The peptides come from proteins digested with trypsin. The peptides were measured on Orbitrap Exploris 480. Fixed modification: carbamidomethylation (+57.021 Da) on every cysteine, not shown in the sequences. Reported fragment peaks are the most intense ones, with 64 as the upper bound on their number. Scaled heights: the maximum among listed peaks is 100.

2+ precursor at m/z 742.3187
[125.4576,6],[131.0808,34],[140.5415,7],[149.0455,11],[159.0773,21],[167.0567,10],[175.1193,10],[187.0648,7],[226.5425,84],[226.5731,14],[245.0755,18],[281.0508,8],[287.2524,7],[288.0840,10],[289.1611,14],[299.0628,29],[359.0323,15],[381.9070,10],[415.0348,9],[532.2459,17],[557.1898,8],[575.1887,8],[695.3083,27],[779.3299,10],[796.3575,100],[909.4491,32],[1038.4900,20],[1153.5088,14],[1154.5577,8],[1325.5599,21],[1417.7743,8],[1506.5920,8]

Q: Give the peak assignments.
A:
175.1193: y1 +R
289.1611: y2 +N
532.2459: y4 +NE
695.3083: y5 +Y
796.3575: y6 +T
909.4491: y7 +I
1038.4900: y8 +E
1153.5088: y9 +D
1325.5599: y11 +GD
159.0773: b2 +SA
575.1887: b6
779.3299: y6-NH3
557.1898: b6-H2O
131.0808: a2
245.0755: int. DE
288.0840: int. GDD

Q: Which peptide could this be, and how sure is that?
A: SAGDDEITYNENR
Certainty: 99%
Also possible: none